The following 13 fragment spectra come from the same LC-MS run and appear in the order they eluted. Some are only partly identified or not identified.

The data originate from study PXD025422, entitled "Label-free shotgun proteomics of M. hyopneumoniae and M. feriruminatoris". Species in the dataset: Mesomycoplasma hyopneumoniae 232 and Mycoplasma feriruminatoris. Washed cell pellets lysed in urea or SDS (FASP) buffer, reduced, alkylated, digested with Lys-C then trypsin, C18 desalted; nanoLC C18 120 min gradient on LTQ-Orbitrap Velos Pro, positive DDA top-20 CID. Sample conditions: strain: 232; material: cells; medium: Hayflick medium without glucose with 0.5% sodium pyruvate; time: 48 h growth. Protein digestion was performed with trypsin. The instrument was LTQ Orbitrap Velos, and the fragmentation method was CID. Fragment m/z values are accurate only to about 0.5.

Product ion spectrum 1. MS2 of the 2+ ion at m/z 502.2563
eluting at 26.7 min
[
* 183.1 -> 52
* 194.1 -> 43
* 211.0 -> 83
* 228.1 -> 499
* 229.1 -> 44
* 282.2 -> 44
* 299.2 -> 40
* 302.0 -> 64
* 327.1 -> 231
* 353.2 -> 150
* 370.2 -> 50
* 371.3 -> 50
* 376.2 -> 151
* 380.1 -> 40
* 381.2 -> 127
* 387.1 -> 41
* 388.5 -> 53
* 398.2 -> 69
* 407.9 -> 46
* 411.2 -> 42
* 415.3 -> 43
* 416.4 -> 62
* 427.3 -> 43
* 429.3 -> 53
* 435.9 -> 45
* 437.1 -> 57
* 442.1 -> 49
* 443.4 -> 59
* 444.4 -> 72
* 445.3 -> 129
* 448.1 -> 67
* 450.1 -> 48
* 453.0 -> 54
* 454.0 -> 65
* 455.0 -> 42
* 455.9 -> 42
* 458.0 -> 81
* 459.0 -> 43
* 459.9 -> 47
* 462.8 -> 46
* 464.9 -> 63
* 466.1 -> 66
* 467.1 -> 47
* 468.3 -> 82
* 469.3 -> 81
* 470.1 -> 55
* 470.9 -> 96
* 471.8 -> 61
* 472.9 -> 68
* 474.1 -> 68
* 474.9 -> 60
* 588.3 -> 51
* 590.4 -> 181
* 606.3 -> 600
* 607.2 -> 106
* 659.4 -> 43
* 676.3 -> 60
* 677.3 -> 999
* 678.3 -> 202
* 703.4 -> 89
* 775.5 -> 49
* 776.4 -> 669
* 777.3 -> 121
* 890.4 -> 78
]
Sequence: LNVADN[Deamidated]TGAK
ID confidence: very strong, 98%
Other possibilities: none close
Fragment matches: 376.2 y4; 606.3 y6; 677.3 y7; 776.4 y8; 890.4 y9; 228.1 b2; 327.1 b3; 398.2 b4; 588.3 y6-H2O; 211.0 b2-NH3; 381.2 b4-NH3; 299.2 a3; 370.2 a4; 607.2 y6 iso1; 678.3 y7 iso1; 777.3 y8 iso1

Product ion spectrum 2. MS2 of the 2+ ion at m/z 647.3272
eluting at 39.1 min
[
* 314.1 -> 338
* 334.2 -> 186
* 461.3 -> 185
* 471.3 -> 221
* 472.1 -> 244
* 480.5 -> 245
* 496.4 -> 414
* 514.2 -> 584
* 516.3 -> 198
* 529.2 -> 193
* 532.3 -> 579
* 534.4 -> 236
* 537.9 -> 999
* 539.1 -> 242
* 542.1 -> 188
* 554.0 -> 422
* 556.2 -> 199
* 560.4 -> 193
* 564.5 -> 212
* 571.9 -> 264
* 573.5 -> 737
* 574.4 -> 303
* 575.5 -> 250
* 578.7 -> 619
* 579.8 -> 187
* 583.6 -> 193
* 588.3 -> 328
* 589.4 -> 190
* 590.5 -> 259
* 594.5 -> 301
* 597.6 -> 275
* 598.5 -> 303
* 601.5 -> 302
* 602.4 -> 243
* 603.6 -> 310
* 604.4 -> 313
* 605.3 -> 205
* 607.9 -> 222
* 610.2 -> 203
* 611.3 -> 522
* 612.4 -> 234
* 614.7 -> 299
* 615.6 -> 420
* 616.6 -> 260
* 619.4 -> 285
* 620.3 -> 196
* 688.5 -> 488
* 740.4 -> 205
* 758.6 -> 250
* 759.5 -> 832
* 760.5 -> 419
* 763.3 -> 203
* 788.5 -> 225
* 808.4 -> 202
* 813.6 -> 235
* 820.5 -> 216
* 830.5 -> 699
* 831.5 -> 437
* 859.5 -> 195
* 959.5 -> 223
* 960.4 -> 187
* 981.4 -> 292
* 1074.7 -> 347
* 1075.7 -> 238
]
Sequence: FADEAANLEGKK with an M+1 precursor
ID confidence: very strong, 99%
Other possibilities: none close
Fragment matches: 461.3 y4; 574.4 y5; 688.5 y6; 759.5 y7; 830.5 y8; 959.5 y9; 480.5 y9++; 1074.7 y10; 537.9 y10++; 573.5 y11++; 334.2 b3; 534.4 b5; 813.6 y8-NH3; 516.3 b5-H2O; 760.5 y7 iso1; 831.5 y8 iso1; 1075.7 y10 iso1

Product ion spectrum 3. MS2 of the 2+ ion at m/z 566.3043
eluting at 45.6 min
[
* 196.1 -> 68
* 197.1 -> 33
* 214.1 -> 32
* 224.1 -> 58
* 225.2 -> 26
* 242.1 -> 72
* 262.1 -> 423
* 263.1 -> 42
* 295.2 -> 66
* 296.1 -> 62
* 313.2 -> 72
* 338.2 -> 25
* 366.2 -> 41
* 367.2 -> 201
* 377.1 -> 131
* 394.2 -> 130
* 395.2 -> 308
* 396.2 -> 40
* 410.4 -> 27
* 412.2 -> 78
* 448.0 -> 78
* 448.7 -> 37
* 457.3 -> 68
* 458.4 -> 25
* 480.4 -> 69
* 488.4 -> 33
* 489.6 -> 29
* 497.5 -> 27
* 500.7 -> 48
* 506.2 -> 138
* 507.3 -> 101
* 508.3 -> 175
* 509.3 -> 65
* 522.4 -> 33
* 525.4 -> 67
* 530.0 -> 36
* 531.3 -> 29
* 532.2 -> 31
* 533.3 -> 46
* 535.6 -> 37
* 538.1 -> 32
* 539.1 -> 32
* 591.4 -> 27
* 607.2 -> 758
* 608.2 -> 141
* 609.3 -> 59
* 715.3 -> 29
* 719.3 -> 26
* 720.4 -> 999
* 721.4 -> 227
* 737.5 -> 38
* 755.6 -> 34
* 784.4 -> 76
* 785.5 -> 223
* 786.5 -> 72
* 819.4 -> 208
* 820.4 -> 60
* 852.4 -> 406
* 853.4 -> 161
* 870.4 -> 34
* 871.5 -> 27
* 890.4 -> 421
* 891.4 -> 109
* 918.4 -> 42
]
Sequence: QLAVITEN[Deamidated]SR
ID confidence: very strong, 99%
Other possibilities: none close
Fragment matches: 262.1 y2; 377.1 y3; 506.2 y4; 607.2 y5; 720.4 y6; 819.4 y7; 890.4 y8; 242.1 b2; 313.2 b3; 412.2 b4; 525.4 b5; 755.6 b7; 870.4 b8; 224.1 b2-H2O; 295.2 b3-H2O; 394.2 b4-H2O; 395.2 b4-NH3; 508.3 b5-NH3; 737.5 b7-H2O; 852.4 b8-H2O; 214.1 a2; 396.2 b4-NH3 iso1; 509.3 b5-NH3 iso1; 608.2 y5 iso1; 721.4 y6 iso1; 820.4 y7 iso1; 891.4 y8 iso1

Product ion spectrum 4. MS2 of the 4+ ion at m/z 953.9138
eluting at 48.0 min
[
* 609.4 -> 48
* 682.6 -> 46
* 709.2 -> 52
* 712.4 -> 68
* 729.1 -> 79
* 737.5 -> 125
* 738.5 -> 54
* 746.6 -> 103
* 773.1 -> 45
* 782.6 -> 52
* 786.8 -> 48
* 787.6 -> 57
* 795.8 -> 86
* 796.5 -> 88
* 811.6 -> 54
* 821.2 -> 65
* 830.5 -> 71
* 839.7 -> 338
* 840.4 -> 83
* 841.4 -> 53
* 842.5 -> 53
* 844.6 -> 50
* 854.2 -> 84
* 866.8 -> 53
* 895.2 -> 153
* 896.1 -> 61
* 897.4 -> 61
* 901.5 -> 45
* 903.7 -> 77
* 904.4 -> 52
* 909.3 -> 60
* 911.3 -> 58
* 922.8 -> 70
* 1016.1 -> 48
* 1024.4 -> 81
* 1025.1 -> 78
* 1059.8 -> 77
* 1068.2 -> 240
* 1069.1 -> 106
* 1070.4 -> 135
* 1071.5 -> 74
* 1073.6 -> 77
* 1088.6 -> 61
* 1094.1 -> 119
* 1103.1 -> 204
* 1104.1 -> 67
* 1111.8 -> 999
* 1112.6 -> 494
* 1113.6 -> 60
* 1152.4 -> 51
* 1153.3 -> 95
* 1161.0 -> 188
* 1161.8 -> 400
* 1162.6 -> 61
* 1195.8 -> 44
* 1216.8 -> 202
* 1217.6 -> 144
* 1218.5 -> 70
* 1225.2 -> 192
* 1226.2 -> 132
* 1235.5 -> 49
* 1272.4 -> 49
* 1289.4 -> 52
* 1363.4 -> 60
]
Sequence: EN[Deamidated]SRQNQDDFQQVSSNQQNFGQNQQNQSGYHR with an M+1 precursor
ID confidence: very weak, 15%
Other possibilities: EN[Deamidated]SRQNQDDFQQVSSNQQNFGQNQQN[Deamidated]QSGYHR [very weak, 15%]; EN[Deamidated]SRQNQDDFQQVSSNQQNFGQN[Deamidated]QQNQSGYHR [very weak, 15%]; EN[Deamidated]SRQNQDDFQQVSSNQQN[Deamidated]FGQNQQNQSGYHR [very weak, 10%]
Fragment matches, assuming the first: 1024.4 y17++; 1111.8 y19++; 1225.2 y21++; 1088.6 b9; 1235.5 b10; 746.6 b12++; 795.8 b13++; 1070.4 b9-H2O; 1217.6 b10-H2O; 839.7 b14++ or y14++; 1068.2 y18++ or b18++; 1161.0 y20++ or y29+++

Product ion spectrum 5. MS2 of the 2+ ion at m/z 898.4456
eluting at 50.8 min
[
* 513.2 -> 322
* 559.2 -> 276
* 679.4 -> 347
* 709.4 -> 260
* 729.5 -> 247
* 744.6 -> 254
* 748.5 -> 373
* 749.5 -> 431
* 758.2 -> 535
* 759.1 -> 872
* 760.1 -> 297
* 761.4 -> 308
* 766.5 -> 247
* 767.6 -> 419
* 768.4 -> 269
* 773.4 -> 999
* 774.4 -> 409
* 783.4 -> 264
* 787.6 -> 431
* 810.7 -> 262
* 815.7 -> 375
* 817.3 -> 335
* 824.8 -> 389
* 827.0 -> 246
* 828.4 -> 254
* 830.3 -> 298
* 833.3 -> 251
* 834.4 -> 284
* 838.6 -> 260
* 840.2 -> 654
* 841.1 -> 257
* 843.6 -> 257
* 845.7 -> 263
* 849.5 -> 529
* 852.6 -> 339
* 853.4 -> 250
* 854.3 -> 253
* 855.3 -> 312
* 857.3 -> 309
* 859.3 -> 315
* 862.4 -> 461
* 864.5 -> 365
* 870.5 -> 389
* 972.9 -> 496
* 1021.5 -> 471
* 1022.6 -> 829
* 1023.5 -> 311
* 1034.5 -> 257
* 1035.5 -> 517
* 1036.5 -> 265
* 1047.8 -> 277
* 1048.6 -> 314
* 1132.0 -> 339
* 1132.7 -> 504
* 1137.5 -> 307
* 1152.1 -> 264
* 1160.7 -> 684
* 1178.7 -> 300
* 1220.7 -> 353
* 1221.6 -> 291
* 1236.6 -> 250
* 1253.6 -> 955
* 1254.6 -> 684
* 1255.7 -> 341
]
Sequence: KIDSDVDNFSTGQIQK with an M+1 precursor
ID confidence: moderate, 70%
Other possibilities: none close
Fragment matches: 761.4 y7; 1022.6 y9; 1137.5 y10; 1236.6 y11; 559.2 b5; 773.4 b7; 1034.5 b9; 774.4 b7 iso1; 1023.5 y9 iso1

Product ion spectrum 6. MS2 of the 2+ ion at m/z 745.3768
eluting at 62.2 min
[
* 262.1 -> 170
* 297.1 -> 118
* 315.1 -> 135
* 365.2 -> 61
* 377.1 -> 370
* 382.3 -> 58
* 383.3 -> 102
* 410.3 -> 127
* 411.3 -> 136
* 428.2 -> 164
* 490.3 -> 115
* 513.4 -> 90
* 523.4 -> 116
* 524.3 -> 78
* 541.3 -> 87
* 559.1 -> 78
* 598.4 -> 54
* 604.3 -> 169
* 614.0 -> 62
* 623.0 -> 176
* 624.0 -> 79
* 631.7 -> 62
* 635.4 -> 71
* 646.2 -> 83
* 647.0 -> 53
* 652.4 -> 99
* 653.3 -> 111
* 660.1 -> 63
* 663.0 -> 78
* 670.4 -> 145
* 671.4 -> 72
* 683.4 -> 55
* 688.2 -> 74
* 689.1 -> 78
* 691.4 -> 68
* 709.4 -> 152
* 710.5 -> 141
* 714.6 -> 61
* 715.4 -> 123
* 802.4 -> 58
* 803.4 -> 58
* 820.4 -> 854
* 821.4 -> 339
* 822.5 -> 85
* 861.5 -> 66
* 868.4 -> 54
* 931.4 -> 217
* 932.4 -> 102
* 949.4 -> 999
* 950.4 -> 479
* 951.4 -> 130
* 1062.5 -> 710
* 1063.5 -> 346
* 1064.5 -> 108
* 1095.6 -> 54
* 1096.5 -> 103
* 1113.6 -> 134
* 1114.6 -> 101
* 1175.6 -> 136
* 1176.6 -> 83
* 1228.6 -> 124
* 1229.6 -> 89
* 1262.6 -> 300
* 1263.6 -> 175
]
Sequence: LNSLLESENLN[Deamidated]N[Deamidated]K
ID confidence: very strong, 98%
Other possibilities: none close
Fragment matches: 262.1 y2; 377.1 y3; 490.3 y4; 604.3 y5; 820.4 y7; 949.4 y8; 1062.5 y9; 1175.6 y10; 1262.6 y11; 689.1 y12++; 315.1 b3; 428.2 b4; 541.3 b5; 670.4 b6; 1113.6 b10; 1228.6 b11; 802.4 y7-H2O; 931.4 y8-H2O; 623.0 y11-H2O++; 297.1 b3-H2O; 410.3 b4-H2O; 411.3 b4-NH3; 523.4 b5-H2O; 652.4 b6-H2O; 653.3 b6-NH3; 868.4 b8-H2O; 1095.6 b10-H2O; 1096.5 b10-NH3; 513.4 a5; 671.4 b6 iso1; 821.4 y7 iso1; 950.4 y8 iso1; 1063.5 y9 iso1; 1114.6 b10 iso1; 1176.6 y10 iso1; 1229.6 b11 iso1; 1263.6 y11 iso1

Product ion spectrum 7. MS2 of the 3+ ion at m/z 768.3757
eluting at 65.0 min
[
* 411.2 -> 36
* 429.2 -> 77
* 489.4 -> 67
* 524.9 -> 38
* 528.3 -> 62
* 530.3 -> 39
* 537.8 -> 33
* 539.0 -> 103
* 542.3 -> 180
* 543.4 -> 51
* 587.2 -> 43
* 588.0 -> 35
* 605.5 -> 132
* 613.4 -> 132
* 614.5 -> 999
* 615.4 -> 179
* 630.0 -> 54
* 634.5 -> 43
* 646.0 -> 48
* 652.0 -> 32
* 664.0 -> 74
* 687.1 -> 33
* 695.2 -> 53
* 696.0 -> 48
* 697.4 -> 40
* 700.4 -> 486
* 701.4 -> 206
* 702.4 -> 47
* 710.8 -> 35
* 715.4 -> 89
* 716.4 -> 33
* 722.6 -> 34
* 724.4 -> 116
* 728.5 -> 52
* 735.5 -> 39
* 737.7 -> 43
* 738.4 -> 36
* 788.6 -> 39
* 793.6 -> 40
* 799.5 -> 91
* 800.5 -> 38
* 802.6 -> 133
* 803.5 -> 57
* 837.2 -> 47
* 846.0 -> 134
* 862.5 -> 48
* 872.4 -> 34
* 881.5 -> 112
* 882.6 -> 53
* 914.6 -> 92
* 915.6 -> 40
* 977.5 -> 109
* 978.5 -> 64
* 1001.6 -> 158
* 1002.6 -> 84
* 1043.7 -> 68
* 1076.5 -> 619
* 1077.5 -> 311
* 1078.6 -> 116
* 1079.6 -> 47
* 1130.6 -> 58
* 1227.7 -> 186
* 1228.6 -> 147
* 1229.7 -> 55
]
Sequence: LRN[Deamidated]SDQFDVPESDVSAPNIAK
ID confidence: moderate, 65%
Other possibilities: LRNSDQ[Deamidated]FDVPESDVSAPNIAK [very weak, 30%]
Fragment matches, assuming the first: 542.3 y5; 613.4 y6; 700.4 y7; 799.5 y8; 914.6 y9; 1001.6 y10; 1130.6 y11; 1227.7 y12; 614.5 y12++; 664.0 y13++; 715.4 b6; 862.5 b7; 977.5 b8; 1076.5 b9; 539.0 b9++; 652.0 b11++; 802.6 b14++; 846.0 b15++; 881.5 b16++; 1043.7 b19++; 605.5 y12-H2O++; 697.4 b6-H2O; 543.4 y5 iso1; 701.4 y7 iso1; 716.4 b6 iso1; 800.5 y8 iso1; 915.6 y9 iso1; 978.5 b8 iso1; 1002.6 y10 iso1; 1077.5 b9 iso1; 1228.6 y12 iso1

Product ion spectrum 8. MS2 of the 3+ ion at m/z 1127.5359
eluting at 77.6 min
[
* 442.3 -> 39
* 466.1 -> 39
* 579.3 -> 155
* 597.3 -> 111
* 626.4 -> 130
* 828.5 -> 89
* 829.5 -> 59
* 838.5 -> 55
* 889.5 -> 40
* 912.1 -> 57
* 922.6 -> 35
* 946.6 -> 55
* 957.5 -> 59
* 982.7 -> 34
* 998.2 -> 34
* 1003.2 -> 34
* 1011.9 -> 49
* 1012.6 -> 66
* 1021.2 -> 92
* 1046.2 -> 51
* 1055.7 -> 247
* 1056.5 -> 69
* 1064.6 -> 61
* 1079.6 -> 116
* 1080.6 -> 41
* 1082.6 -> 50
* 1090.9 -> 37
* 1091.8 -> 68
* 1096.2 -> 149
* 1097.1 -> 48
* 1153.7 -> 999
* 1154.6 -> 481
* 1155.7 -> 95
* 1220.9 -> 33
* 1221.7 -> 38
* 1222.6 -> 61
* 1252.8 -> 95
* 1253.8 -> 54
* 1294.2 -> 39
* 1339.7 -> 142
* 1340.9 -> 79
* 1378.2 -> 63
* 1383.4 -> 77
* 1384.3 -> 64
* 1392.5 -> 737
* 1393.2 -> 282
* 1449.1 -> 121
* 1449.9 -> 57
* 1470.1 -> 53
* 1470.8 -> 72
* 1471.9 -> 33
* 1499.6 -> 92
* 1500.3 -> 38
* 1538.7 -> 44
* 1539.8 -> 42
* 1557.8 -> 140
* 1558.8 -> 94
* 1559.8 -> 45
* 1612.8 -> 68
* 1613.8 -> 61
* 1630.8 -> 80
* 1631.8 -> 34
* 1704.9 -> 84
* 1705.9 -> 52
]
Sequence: SGTHTLPVEQGDMQGHFSMSVPVESDIAPVAR with an M+1 precursor
ID confidence: weak, 40%
Other possibilities: SGTHTLPVEQGDMQ[Deamidated]GHFSMSVPVESDIAPVAR [very weak, 30%]; SGTHTLPVEQ[Deamidated]GDMQGHFSMSVPVESDIAPVAR [very weak, 10%]
Fragment matches, assuming the first: 442.3 y4; 626.4 y6; 828.5 y8; 957.5 y9; 1153.7 y11; 1252.8 y12; 1339.7 y13; 1470.8 y14; 1557.8 y15; 1704.9 y16; 1294.2 y24++; 1392.5 y26++; 1449.1 y27++; 1499.6 y28++; 597.3 b6; 922.6 b9; 1222.6 b12; 1538.7 b15; 838.5 b16++; 912.1 b17++; 1021.2 b19++; 1064.6 b20++; 579.3 b6-H2O; 1055.7 b20-H2O++; 1154.6 y11 iso1; 1253.8 y12 iso1; 1340.9 y13 iso1; 1471.9 y14 iso1; 1558.8 y15 iso1; 1705.9 y16 iso1

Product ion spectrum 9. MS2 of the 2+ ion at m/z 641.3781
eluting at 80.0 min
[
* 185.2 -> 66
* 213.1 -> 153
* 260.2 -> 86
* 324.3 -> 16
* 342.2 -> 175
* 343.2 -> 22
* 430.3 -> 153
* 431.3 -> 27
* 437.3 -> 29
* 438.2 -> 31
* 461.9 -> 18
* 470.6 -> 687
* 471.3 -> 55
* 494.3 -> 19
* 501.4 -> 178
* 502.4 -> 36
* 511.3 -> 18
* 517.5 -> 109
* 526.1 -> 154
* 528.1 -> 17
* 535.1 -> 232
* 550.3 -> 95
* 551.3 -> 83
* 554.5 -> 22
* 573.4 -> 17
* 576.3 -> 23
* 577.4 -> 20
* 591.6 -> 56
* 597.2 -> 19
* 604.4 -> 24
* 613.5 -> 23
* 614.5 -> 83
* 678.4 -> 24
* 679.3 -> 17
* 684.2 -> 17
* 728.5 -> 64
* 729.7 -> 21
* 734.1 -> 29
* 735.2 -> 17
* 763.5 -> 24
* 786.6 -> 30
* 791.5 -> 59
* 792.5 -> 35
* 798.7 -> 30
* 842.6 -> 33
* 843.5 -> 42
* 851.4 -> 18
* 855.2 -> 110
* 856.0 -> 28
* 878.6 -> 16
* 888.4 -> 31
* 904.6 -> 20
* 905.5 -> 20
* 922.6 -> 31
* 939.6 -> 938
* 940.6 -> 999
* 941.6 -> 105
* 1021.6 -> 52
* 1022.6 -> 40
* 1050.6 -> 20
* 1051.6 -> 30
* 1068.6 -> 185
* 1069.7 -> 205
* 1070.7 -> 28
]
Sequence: VLEPNNLAGILK with an M+1 precursor
ID confidence: moderate, 75%
Other possibilities: VLEPN[Deamidated]NLAGILK [very weak, 15%]
Fragment matches, assuming the first: 260.2 y2; 430.3 y4; 501.4 y5; 614.5 y6; 728.5 y7; 842.6 y8; 939.6 y9; 470.6 y9++; 1068.6 y10; 535.1 y10++; 591.6 y11++; 213.1 b2; 342.2 b3; 1021.6 b10; 922.6 y9-NH3; 1050.6 y10-H2O; 1051.6 y10-NH3; 526.1 y10-H2O++; 324.3 b3-H2O; 763.5 b7-NH3; 185.2 a2; 431.3 y4 iso1; 502.4 y5 iso1; 729.7 y7 iso1; 1022.6 b10 iso1

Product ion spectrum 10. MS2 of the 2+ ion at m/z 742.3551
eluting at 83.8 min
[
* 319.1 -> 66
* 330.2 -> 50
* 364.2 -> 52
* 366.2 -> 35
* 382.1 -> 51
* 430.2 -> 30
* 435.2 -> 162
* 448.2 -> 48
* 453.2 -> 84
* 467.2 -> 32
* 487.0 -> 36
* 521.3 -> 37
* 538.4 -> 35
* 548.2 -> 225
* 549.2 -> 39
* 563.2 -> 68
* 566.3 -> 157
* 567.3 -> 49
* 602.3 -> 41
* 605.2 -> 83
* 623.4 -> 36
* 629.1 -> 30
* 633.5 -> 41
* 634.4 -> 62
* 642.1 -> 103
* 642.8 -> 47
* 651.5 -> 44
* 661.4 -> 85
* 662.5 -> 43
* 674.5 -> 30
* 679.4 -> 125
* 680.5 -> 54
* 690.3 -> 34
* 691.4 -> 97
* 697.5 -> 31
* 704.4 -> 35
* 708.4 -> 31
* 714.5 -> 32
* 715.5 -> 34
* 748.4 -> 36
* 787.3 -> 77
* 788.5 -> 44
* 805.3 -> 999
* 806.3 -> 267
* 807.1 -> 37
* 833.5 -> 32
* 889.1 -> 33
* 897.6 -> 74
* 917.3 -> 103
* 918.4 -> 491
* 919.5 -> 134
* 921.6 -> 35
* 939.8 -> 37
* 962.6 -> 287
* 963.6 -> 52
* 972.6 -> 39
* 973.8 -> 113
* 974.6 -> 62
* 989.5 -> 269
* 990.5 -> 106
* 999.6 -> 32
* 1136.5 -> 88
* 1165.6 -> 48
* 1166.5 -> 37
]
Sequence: ISFFALGGQDEN[Deamidated]GK
ID confidence: strong, 95%
Other possibilities: none close
Fragment matches: 319.1 y3; 448.2 y4; 563.2 y5; 691.4 y6; 748.4 y7; 805.3 y8; 918.4 y9; 989.5 y10; 1136.5 y11; 566.3 b5; 679.4 b6; 921.6 b9; 1165.6 b11; 430.2 y4-H2O; 787.3 y8-H2O; 330.2 b3-H2O; 548.2 b5-H2O; 661.4 b6-H2O; 467.2 a4; 538.4 a5; 651.5 a6; 708.4 a7; 549.2 b5-H2O iso1; 567.3 b5 iso1; 662.5 b6-H2O iso1; 680.5 b6 iso1; 788.5 y8-H2O iso1; 806.3 y8 iso1; 919.5 y9 iso1; 990.5 y10 iso1; 1166.5 b11 iso1

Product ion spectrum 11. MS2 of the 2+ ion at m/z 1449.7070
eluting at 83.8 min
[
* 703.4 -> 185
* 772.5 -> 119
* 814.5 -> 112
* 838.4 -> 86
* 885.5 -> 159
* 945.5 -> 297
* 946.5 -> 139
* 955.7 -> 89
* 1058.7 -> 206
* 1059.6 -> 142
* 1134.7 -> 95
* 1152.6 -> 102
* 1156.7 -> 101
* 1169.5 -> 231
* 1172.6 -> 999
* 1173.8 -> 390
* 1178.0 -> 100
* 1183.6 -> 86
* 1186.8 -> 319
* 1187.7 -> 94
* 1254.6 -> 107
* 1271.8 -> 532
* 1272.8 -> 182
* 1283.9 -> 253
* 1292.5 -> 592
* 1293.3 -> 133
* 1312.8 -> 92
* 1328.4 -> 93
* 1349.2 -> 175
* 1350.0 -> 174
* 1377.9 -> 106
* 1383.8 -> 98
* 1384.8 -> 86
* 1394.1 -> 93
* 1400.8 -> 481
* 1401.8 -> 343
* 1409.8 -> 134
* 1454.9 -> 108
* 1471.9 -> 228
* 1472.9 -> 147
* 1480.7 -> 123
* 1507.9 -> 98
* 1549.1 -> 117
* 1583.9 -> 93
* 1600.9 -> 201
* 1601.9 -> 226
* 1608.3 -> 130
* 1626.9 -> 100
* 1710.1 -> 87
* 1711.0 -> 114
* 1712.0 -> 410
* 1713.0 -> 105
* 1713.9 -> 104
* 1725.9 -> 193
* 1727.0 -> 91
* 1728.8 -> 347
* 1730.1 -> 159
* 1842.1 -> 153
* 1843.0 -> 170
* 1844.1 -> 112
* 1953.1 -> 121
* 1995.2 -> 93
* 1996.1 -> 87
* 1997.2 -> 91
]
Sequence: LSNPNPFDGNIQEAEVNLNQNEIEAK with an M+1 precursor
ID confidence: very strong, 98%
Other possibilities: none close
Fragment matches: 703.4 y6; 945.5 y8; 1058.7 y9; 1172.6 y10; 1271.8 y11; 1400.8 y12; 1471.9 y13; 1600.9 y14; 1728.8 y15; 1842.1 y16; 1186.8 y21++; 1292.5 y23++; 1349.2 y24++; 885.5 b8; 1169.5 b11; 1626.9 b15; 1725.9 b16; 1953.1 b18; 814.5 y7-NH3; 1254.6 y11-NH3; 1583.9 y14-NH3; 1711.0 y15-H2O; 1152.6 b11-NH3; 1409.8 b13-NH3; 1480.7 b14-NH3; 1383.8 y12-NH3 or y25-H2O++; 946.5 y8 iso1; 1059.6 y9 iso1; 1173.8 y10 iso1; 1272.8 y11 iso1; 1401.8 y12 iso1; 1472.9 y13 iso1; 1601.9 y14 iso1; 1727.0 b16 iso1; 1843.0 y16 iso1

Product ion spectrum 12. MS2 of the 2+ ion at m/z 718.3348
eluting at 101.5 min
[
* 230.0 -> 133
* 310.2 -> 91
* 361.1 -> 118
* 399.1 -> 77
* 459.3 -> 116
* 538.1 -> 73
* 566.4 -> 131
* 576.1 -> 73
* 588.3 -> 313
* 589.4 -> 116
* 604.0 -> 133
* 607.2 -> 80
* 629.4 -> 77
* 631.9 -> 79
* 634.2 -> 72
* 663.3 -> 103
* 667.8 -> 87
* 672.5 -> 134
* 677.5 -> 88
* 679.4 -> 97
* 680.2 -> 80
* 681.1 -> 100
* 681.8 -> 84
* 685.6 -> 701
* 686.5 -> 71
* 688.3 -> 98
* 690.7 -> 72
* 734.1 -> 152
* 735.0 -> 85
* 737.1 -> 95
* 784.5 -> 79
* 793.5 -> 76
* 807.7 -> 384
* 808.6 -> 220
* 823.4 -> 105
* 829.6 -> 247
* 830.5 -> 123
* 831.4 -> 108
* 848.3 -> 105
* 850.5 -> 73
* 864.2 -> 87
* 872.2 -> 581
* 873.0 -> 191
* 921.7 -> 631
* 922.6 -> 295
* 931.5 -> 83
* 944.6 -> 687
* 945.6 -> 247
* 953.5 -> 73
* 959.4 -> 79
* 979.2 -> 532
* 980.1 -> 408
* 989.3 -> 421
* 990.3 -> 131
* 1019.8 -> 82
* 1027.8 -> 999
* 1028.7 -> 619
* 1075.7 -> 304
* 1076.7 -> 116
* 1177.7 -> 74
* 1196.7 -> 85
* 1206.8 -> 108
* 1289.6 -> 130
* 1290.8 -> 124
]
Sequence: NN[Deamidated]MMDQIEQALK
ID confidence: weak, 55%
Other possibilities: N[Deamidated]NMMDQIEQALK [weak, 40%]
Fragment matches, assuming the first: 459.3 y4; 588.3 y5; 829.6 y7; 944.6 y8; 1075.7 y9; 1206.8 y10; 604.0 y10++; 230.0 b2; 361.1 b3; 607.2 b5; 848.3 b7; 1289.6 b11; 959.4 b8-H2O; 589.4 y5 iso1; 945.6 y8 iso1; 1076.7 y9 iso1; 1290.8 b11 iso1

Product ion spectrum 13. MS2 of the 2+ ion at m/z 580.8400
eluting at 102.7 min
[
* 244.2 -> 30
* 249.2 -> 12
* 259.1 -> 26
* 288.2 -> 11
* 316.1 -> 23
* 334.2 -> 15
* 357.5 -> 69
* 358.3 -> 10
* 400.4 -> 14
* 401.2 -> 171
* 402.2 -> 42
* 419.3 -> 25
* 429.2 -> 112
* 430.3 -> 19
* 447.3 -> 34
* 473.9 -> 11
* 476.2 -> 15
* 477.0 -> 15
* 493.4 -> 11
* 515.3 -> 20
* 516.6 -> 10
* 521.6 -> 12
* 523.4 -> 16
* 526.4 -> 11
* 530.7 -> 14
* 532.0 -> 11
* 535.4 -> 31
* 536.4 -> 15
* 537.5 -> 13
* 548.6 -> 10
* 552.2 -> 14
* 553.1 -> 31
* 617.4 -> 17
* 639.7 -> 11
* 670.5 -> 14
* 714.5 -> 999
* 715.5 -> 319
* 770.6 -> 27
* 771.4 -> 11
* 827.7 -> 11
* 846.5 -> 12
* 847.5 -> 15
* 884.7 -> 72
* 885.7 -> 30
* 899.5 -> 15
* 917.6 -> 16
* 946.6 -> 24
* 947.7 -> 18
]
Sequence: EFGLPLFLPK
ID confidence: very strong, 99%
Other possibilities: none close
Fragment matches: 244.2 y2; 357.5 y3; 714.5 y6; 884.7 y8; 447.3 b4; 259.1 b2-H2O; 316.1 b3-H2O; 429.2 b4-H2O; 419.3 a4; 430.3 b4-H2O iso1; 715.5 y6 iso1; 885.7 y8 iso1